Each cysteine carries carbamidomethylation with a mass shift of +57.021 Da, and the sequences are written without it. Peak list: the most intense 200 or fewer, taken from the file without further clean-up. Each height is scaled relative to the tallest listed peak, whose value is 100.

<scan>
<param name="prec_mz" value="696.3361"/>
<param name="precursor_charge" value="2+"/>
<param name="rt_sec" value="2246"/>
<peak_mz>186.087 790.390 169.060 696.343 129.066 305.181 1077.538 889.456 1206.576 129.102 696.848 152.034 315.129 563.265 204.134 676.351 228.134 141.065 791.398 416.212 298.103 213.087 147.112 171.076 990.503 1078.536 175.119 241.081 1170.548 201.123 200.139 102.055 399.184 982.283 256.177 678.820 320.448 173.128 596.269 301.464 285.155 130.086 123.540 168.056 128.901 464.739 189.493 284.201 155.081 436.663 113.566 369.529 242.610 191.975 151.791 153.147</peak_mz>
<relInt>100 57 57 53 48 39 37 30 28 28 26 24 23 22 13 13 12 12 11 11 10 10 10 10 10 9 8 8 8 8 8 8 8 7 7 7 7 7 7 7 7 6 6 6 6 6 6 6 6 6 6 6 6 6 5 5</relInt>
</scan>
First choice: GQESTVNLEETGK (confident)
PTMs: none | Formula: C56H94N16O25 | Theoretical neutral mass: 1390.6576 Da | Share of listed intensity explained: 62% | Backbone bonds with an ion: 10 of 12 | Source protein: ATP synthase subunit alpha (Bm13837, A0A0K0IZ73)
Fragment assignments:
mz,ion
147.11,y(1)
204.13,y(2)
305.18,y(3)
563.27,y(5)
676.35,y(6)
790.39,y(7)
889.46,y(8)
990.50,y(9)
1077.54,y(10)
1206.58,y(11)
186.09,b(2)
315.13,b(3)
129.10,y(1)-H2O
130.09,y(1)-NH3
416.21,y(4)-H2O
169.06,b(2)-NH3
298.10,b(3)-NH3
173.13,internal-TV-CO
200.14,internal-NL-CO
201.12,internal-TV
228.13,internal-NL
102.06,imm E
791.40,y(7) 13C
1078.54,y(10) 13C

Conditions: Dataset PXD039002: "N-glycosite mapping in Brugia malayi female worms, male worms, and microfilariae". organism=Brugia malayi. Conditions of this sample: material: whole worms; time: adult female; treatment: PNGase F deglycosylation in 18O water; extract: total tryptic peptides (no enrichment). For digestion, trypsin was used. Recorded with HCD fragmentation (instrument: Q Exactive).